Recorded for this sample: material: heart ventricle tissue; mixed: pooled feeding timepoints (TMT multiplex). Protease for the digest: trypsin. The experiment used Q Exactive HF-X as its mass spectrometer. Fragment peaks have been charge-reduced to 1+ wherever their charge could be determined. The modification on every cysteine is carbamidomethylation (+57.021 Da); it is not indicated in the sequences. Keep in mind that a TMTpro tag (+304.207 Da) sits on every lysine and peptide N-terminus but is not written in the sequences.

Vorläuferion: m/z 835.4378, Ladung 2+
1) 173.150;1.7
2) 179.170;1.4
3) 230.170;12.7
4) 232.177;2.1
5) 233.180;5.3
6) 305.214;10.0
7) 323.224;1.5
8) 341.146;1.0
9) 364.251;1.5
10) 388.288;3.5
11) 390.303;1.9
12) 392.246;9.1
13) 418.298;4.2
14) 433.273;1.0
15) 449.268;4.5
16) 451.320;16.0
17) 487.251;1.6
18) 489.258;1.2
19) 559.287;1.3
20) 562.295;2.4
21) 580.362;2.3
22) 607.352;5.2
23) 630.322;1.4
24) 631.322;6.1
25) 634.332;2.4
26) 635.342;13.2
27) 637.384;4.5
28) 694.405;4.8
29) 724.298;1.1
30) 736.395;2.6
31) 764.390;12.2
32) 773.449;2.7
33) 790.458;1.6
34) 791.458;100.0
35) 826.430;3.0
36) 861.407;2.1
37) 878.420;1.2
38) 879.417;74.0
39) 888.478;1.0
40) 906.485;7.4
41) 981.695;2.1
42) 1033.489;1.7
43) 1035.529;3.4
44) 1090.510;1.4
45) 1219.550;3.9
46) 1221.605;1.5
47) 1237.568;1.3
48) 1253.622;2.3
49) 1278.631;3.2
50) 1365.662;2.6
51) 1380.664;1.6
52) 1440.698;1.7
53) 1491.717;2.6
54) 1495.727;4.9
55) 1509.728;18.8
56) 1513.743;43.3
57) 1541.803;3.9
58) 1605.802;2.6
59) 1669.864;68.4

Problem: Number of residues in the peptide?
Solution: A total of 10 residues.

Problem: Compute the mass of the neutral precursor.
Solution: Neutral mass: 1668.861 Da; formula: (m/z − 1.00728) × 2.

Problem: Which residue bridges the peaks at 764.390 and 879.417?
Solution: The residue mass of aspartate (D) is 115.027, which matches the gap of 115.027.

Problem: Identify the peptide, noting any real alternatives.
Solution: SGWEDPGGEK
Posterior probability: 99%
Alternatives: none

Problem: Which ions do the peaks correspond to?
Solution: 305.214 [tag ion]; 341.146 [internal PGGE]; 364.251 [a1]; 392.246 [b1]; 449.268 [b2]; 451.320 [y1]; 580.362 [y2]; 607.352 [a3]; 635.342 [b3]; 637.384 [y3]; 694.405 [y4]; 736.395 [a4]; 764.390 [b4]; 773.449 [y5-18]; 791.458 [y5]; 826.430 [p-18^2]; 861.407 [b5-18]; 879.417 [b5]; 888.478 [y6-18]; 906.485 [y6]; 1033.489 [b7]; 1035.529 [y7]; 1090.510 [b8]; 1219.550 [b9]; 1221.605 [y8]; 1278.631 [y9]; 1669.864 [p]